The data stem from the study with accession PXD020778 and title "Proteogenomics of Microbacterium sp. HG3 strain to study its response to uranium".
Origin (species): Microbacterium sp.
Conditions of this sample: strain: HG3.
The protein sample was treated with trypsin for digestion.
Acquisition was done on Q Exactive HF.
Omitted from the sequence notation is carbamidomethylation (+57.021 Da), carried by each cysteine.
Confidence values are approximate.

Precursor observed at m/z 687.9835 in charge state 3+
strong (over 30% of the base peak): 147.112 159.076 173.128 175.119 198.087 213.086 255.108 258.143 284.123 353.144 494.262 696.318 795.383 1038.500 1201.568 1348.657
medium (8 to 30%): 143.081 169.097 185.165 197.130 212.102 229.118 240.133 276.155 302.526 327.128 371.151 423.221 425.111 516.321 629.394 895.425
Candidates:
1. GTNPDASAFYDKVSDAFEK (prob. 99%)
PTMs: none
Formula: C91H132N22O33
Precursor error: -2.0 ppm
Share of listed intensity explained: 67%
Bond coverage: 11 of 18
Observed mass: 2060.929 Da
Order taken from the database: G1-T2, P4-A8, D11-K12, S14-D15
Explained peaks:
147.112,y1
276.155,y2
423.221,y3
494.262,y4
696.318,y6
795.383,y7
1038.500,y9
1201.568,y10
1348.657,y11
895.425,y16++
159.076,b2
258.143,y2-H2O
255.108,b3-H2O
353.144,b4-NH3
212.102,int. NP
213.086,int. PD
284.123,int. PDA
327.128,int. NPD